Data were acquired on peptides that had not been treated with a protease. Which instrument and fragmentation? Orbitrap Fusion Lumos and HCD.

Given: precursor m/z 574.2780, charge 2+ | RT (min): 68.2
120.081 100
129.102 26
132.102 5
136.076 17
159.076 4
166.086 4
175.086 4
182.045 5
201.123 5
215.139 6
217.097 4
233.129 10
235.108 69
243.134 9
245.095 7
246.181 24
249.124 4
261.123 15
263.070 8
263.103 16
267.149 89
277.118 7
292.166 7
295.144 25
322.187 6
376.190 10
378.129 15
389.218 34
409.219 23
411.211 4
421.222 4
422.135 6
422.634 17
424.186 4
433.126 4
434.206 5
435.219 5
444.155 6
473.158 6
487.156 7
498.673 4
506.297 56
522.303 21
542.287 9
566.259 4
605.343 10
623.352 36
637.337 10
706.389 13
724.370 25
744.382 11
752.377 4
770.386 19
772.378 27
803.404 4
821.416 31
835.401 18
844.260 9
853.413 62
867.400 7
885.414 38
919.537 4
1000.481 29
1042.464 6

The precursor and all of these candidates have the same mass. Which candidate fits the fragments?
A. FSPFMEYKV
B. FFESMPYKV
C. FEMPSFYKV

B, which is FFESMPYKV. b and y ion matches: 3 for A, 8 for B and 3 for C.

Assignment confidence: near certain, 99%
Annotation:
120.081 imm. F
267.149 a2+
853.413 y7+
506.297 y4+
389.218 int. PYK
1000.481 y8+
295.144 b2+
724.370 y6+
246.181 y2+
835.401 y7-H2O+
136.076 imm. Y
261.123 int. PY
233.129 int. PY-CO
637.337 y5+
277.118 int. FE
292.166 int. YK
424.186 b3+
249.124 int. FE-CO
Likely interfering peptide: DFDM(ox)TLSRF, charge 2, m/z 574.26; its peaks: y1+ 166.086, b2+ 263.103, y2+ 322.187, b3+ 378.129, y3+ 409.219, y4+ 522.303, y5+ 623.352, y6+ 770.386, y7+ 885.414